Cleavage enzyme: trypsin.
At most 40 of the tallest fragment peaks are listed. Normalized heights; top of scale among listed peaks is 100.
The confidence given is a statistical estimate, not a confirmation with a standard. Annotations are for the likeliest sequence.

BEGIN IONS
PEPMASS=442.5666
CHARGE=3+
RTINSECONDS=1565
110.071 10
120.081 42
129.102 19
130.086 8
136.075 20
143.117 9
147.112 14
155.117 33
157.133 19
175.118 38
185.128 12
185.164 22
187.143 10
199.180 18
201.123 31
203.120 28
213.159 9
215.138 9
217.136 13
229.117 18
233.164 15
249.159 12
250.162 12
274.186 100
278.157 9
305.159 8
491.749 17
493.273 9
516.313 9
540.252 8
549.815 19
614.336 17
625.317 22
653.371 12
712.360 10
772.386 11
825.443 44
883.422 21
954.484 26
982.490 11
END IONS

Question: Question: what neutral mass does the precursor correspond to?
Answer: 1324.678 Da = 3 × (m/z − 1.00728).

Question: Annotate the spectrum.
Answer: y1 +R (175.118), y2 +V (274.186), y4 +EI (516.313), y5 +H (653.371), y7 +DD (883.422), y8 +V (982.490), y8++ (491.749), a2 (203.120), Imm-H (110.071)

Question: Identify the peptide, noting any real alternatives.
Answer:
1. VMIVDDHEIVR (prob. 0.98)